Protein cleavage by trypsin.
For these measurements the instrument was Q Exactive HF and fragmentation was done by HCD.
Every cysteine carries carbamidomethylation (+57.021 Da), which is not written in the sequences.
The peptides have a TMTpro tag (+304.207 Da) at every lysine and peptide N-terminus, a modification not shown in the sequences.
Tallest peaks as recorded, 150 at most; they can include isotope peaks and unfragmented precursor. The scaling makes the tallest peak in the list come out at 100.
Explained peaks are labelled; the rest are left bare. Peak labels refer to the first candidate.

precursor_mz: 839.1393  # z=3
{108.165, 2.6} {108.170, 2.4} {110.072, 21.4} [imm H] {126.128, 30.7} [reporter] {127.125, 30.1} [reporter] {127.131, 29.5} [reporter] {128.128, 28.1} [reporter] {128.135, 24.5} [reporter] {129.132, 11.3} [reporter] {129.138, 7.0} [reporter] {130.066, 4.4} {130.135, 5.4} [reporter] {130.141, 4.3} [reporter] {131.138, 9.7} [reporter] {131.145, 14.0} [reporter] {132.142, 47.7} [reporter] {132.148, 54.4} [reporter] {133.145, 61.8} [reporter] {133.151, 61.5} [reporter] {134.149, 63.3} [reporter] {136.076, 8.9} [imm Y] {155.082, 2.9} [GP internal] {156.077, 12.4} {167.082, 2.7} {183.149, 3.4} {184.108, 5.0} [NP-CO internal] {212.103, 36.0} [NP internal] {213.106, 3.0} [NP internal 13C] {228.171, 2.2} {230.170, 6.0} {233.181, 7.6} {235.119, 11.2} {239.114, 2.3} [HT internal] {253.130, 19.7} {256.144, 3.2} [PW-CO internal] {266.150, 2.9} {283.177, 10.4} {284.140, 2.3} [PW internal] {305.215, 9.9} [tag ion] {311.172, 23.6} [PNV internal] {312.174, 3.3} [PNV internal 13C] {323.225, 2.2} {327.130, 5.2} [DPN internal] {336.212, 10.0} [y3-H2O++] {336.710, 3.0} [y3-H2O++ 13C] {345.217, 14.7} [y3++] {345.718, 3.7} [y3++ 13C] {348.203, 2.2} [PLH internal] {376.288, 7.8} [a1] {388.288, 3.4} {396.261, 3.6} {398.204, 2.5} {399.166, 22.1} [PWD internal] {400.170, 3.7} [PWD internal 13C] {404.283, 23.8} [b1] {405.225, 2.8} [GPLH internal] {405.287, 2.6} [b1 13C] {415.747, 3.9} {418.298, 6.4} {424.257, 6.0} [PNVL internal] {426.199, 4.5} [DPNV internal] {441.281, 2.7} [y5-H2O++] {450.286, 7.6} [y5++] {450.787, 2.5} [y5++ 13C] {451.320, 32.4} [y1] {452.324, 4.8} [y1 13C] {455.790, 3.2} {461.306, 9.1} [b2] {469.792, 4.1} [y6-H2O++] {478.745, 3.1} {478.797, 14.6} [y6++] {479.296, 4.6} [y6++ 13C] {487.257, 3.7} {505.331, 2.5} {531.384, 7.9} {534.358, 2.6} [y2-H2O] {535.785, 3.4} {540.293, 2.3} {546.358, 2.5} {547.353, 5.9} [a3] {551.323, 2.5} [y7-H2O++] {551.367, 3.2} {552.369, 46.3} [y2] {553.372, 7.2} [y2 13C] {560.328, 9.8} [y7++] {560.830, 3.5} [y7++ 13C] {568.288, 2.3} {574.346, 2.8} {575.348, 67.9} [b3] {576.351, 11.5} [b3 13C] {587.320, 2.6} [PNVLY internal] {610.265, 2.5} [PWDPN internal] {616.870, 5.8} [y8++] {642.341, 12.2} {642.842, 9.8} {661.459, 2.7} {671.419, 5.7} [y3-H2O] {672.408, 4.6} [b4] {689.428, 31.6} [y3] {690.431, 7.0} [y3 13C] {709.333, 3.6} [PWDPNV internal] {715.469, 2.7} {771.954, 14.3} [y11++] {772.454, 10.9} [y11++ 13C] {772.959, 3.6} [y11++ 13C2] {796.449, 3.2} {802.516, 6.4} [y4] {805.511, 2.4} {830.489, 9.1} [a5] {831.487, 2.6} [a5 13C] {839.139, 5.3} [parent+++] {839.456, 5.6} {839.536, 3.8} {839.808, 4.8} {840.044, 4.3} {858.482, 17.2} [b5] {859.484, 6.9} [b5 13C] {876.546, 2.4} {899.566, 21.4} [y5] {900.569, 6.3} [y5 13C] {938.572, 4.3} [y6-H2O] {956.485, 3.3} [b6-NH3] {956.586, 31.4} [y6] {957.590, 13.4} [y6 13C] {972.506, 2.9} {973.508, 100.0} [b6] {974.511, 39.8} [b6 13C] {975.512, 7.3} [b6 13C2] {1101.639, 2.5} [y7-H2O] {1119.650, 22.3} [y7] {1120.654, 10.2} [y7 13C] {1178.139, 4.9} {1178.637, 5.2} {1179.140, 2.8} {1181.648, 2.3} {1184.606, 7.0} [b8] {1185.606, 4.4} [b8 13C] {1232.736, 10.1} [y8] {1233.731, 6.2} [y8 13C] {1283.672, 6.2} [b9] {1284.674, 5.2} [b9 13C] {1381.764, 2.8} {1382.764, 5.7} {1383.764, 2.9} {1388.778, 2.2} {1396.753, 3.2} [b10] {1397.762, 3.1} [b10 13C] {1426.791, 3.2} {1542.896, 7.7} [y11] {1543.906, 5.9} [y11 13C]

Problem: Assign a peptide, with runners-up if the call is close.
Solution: VGNPWDPNVLYGPLHTK
Reliability: 99%

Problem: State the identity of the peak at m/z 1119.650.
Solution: For m/z 1119.650, the assignment is y7: the last 7 residues (YGPLHTK), charge 1+.